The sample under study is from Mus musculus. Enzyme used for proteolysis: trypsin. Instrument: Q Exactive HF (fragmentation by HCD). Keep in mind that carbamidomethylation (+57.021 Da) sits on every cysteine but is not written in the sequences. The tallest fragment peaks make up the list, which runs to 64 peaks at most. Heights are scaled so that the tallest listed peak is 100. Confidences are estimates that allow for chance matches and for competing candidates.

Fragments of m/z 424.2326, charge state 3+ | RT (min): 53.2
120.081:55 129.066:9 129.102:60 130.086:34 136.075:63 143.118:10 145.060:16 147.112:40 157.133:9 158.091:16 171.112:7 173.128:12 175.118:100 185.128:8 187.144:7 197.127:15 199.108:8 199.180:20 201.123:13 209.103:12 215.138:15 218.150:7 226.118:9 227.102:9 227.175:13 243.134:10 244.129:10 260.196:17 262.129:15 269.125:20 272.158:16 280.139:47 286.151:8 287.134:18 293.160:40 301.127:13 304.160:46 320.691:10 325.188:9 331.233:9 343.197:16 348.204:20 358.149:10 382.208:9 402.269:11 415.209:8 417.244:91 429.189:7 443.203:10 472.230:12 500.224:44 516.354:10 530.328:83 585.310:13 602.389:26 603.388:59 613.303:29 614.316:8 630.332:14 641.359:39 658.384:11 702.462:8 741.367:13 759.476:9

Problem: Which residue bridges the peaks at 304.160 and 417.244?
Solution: The spacing comes out at 113.084. That corresponds to leucine or isoleucine (L/I), residue mass 113.084.

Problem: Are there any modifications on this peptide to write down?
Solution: No, nothing to report.

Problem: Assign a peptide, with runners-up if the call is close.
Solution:
#1 AAHYGLQLLER (confidence 99%)

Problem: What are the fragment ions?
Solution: {"136.075": "Y immonium", "143.118": "GL-CO internal", "158.091": "y(1)-NH3", "171.112": "GL internal", "175.118": "y(1)", "199.180": "LL-CO internal", "209.103": "AH internal", "215.138": "LE-CO internal", "227.175": "LL internal", "243.134": "LE internal", "262.129": "b(3)-H2O", "280.139": "b(3)", "286.151": "y(2)-H2O", "287.134": "y(2)-NH3", "301.127": "HY internal", "304.160": "y(2)", "320.691": "y(5)-H2O²⁺", "358.149": "HYG internal", "415.209": "a(4)", "417.244": "y(3)", "429.189": "AHYG internal", "443.203": "b(4)", "472.230": "a(5)", "500.224": "b(5)", "530.328": "y(4)", "585.310": "a(6)", "613.303": "b(6)", "641.359": "y(5)-NH3", "658.384": "y(5)", "741.367": "b(7)"}
Probably co-isolated: SGVSLAALK, charge 2, m/z 423.26; its peaks: b(2) 145.060, y(1) 147.112, b(3) 244.129, y(2) 260.196, y(3) 331.233, y(4) 402.269, y(6) 602.389